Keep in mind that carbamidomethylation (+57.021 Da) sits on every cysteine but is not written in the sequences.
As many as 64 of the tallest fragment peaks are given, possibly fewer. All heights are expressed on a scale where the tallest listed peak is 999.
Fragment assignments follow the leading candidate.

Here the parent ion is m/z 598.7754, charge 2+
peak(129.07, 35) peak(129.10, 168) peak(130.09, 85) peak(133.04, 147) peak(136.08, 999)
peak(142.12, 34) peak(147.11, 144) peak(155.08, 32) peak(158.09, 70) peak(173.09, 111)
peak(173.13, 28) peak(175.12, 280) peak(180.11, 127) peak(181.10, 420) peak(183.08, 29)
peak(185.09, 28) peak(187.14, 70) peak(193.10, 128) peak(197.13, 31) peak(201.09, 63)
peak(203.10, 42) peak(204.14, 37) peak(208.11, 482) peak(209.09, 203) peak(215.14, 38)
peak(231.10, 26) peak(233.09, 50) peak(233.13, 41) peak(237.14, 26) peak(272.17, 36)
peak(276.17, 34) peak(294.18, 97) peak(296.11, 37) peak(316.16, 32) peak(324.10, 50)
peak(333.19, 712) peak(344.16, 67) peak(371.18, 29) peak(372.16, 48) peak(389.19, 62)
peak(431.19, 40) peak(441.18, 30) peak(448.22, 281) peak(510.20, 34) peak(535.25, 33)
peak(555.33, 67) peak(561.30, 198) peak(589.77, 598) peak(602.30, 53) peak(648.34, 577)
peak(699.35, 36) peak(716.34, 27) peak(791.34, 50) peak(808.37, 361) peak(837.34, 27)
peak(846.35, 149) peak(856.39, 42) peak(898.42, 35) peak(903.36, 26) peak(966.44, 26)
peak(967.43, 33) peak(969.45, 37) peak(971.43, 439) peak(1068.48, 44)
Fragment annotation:
y1	175.12
y2	276.17
y3	333.19
y4	448.22
y5	561.30
y6	648.34
y7	808.37
y8	971.43
y9	1068.48
b3	389.19
y1-17	158.09
y3-17	316.16
y4-17	431.19
y7-17	791.34
b2-18	208.11
b2-17	209.09
b3-17	372.16
b7-18	846.35
parent-18(2+)	589.77
int(YC-28)	296.11
int(YC)	324.10
C(cam) immonium	133.04
Y immonium	136.08
Plausible peptides:
#1 QPYCSIDGTR (secure)
Bonds covered: 9 of 9
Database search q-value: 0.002
Precursor neutral mass: 1195.536 Da
Peptide ends: one end was not made by the enzyme
Order taken from the database: none

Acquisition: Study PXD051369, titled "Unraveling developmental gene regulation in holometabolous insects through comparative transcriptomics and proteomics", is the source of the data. This sample is of Bombyx mori origin. Digestion protease: trypsin. Precursors were fragmented using HCD; instrument: Orbitrap Exploris 480.